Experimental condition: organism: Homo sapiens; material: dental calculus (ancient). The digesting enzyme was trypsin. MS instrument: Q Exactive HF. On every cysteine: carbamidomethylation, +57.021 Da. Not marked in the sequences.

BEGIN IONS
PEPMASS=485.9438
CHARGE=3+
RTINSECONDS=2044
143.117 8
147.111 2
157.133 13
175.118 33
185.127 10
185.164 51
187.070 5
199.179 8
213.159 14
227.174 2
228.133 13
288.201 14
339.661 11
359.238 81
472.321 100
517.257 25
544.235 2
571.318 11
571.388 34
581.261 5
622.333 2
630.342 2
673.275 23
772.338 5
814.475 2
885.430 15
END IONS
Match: VIKDADGGEVIAIR
Reliability: secure
Error: +0.2 ppm
Matched intensity: 76%
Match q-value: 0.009
Observed mass: 1454.810 Da
Peaks accounted for:
157.133	internal-IA-28
175.118	y1
185.127	internal-IA
185.164	a2
187.070	internal-DA
213.159	b2
288.201	y2
359.238	y3
472.321	y4
571.388	y5
622.333	y12^2
814.475	y8
885.430	b9